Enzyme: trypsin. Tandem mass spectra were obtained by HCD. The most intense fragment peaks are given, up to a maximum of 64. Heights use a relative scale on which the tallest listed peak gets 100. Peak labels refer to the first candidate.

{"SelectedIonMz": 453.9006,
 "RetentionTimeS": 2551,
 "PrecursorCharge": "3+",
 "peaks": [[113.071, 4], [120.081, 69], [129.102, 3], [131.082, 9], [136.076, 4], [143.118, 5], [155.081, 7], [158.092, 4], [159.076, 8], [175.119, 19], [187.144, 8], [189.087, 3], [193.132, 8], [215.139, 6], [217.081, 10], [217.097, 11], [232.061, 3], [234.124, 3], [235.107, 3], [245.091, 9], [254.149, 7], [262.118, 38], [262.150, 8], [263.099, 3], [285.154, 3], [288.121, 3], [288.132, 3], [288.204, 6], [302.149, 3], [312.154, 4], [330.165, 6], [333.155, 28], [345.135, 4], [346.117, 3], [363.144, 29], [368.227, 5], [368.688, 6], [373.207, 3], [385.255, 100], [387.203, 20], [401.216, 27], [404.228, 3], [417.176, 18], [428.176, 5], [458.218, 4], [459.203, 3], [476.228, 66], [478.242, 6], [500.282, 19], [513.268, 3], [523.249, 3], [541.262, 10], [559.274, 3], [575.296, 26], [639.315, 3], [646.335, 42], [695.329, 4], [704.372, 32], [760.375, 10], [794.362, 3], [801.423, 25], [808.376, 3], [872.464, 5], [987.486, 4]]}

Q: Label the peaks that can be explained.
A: 175.119 = y1+ | 288.204 = y2+ | 385.255 = y3+ | 193.132 = y3++ | 500.282 = y4+ | 704.372 = y6+ | 801.423 = y7+ | 401.216 = y7++ | 872.464 = y8+ | 987.486 = y9+ | 159.076 = b2+ | 373.207 = b4+ | 559.274 = b6+ | 158.092 = y1-NH3+ | 368.227 = y3-NH3+ | 254.149 = b3-H2O+ | 541.262 = b6-H2O+ | 695.329 = b8-H2O+ | 131.082 = a2+ | 155.081 = PG internal | 187.144 = TI-CO internal | 189.087 = TD-CO internal | 215.139 = TI internal | 217.081 = TD internal | 288.121 = TDA internal | 302.149 = PGF internal | 312.154 = ITD-H2O internal | 330.165 = ITD internal | 417.176 = PGFD internal | 120.081 = immonium F

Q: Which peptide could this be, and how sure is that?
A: GTITDAPGFDPLR
Certainty: 0.99

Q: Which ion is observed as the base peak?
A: The peak at m/z 385.255 comes from y3+, that is, the last 3 residues (PLR), charge 1+.

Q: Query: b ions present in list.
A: b2, b4 and b6.

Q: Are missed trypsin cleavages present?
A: There are none.